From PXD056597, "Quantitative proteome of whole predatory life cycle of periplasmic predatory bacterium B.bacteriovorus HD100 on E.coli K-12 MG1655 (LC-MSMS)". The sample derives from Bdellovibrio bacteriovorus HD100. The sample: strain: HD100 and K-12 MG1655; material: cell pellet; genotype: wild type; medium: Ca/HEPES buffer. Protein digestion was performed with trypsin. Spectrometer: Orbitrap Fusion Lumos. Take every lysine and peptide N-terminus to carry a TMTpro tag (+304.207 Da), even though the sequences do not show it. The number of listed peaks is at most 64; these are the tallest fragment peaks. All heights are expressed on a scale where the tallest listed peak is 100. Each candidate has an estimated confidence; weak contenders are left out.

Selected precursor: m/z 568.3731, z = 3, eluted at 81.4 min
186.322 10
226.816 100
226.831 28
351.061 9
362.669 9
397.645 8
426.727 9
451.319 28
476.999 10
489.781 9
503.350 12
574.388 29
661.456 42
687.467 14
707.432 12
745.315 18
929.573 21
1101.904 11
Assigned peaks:
| m/z | ion |
|---|---|
| 451.319 | y1 |
| 503.350 | b2 |
| 574.388 | b3 |
| 661.456 | y3 |
| 687.467 | b4 |
| 929.573 | b7 |
Proposed sequence: VVALNAGIPLK (confidence 99%)
Formula: C67[13C]14H141N15[15N]4O19; Calculated mass: 1702.1002 Da; Error: -1.6 ppm; Explained intensity: 38%; Bond coverage: 6 of 10; Source protein: Acetyl-CoA acyltransferase (Bd1835, Q6MM13); Protein positions: 71-81; Order taken from the database: V1-V2, N5-G7, P9-L10